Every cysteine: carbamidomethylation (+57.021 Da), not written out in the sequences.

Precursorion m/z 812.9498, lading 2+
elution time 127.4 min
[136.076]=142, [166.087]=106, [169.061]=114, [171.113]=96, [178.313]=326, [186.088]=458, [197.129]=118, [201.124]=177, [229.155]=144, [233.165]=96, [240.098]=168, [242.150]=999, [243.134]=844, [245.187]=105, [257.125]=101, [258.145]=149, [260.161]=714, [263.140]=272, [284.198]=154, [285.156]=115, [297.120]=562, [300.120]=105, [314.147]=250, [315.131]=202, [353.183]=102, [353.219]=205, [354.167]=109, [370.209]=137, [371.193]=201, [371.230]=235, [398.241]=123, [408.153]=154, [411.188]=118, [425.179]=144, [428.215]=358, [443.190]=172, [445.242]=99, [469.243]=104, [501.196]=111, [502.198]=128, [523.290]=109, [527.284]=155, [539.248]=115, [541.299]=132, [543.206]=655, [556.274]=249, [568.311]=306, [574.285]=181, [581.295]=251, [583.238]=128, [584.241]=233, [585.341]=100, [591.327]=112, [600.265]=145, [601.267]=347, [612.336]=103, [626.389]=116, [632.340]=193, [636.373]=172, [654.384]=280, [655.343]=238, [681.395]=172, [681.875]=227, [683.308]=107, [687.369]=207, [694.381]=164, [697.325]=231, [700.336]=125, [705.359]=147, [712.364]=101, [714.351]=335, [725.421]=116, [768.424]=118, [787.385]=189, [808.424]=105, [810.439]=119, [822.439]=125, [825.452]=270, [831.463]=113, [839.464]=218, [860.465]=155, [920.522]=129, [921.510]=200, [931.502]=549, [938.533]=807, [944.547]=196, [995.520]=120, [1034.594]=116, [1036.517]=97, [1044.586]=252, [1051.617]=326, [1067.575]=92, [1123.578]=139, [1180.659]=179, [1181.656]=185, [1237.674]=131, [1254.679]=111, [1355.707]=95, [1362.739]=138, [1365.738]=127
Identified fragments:
- 260.161: y2 +QL
- 445.242: y4 +GQ
- 574.285: y5 +E
- 687.369: y6 +I
- 1254.679: y12
- 171.113: b2 +IG
- 284.198: b3 +I
- 371.230: b4 +S
- 654.384: b7 +PSV
- 725.421: b8 +A
- 839.464: b9 +N
- 938.533: b10 +V
- 1051.617: b11 +I
- 1180.659: b12 +E
- 1237.674: b13 +G
- 1365.738: b14 +Q
- 242.150: y2-H2O
- 243.134: y2-NH3
- 370.209: y3-H2O
- 371.193: y3-NH3
- 428.215: y4-NH3
- 556.274: y5-H2O
- 768.424: y7-H2O
- 353.219: b4-H2O
- 636.373: b7-H2O
- 822.439: b9-NH3
- 920.522: b10-H2O
- 921.510: b10-NH3
- 1034.594: b11-NH3
- 626.389: a7
- 258.145: int. GIS
- 285.156: int. VAN
- 297.120: int. EGQ-H2O
- 314.147: int. GQQ
- 315.131: int. EGQ
- 398.241: int. ANVI
- 443.190: int. EGQQ
- 469.243: int. PSVAN
- 568.311: int. PSVANV
- 1181.656: b12 isotope
Candidate: IGISPSVANVIEGQQL (prob. 99%)
PTMs: none
Formula: C71H121N19O24
Monoisotopic mass: 1623.8832 Da
Precursor error: +1.1 ppm
Bond coverage: 11 of 15
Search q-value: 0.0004
Protein: Hemicentin-1 (HMCN1, Q96RW7)
Organism: Homo sapiens
Residues the ladder does not order: I1-G2, P5-V7, Q15-L16

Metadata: The sample derives from Homo sapiens. Experimental condition: method: Orbitrap Fusion Lumos, chymotrypsin digest, EThcD. Proteins were digested with chymotrypsin. The peptide ions were fragmented by HCD.